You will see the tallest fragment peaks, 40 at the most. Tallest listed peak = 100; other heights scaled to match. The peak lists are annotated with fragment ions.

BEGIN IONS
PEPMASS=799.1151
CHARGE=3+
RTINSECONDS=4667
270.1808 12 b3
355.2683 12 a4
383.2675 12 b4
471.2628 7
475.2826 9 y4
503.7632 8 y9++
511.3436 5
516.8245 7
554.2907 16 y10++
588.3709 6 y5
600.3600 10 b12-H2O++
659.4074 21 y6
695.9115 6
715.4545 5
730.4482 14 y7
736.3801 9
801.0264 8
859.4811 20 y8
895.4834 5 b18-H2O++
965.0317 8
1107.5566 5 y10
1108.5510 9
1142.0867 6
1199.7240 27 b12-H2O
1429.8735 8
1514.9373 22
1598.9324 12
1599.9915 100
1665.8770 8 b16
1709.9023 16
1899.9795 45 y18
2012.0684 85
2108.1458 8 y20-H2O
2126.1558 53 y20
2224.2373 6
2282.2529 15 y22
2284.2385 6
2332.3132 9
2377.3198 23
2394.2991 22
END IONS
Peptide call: LGVIIDLAHVSVATM[Oxidation]EAALQLSK
Chance of being right: 99%
Share of listed intensity explained: 45%
Backbone bonds with an ion: 11 of 22
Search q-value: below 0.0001
Protein's organism: Bos taurus
Residues the ladder does not order: G2-V3, D6-A13, Q20-K23

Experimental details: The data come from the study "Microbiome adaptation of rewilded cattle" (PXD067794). The sample derives from Bos taurus. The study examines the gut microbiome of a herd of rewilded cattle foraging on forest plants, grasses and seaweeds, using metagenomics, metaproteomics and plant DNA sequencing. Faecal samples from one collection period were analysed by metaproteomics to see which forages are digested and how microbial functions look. Recorded for this sample: material: feces; setting: rewilded free-ranging herd, forest and coastal foraging; extract: microbial cell protein, in-gel tryptic digest. The proteins had been digested by trypsin. The instrument was timsTOF Pro.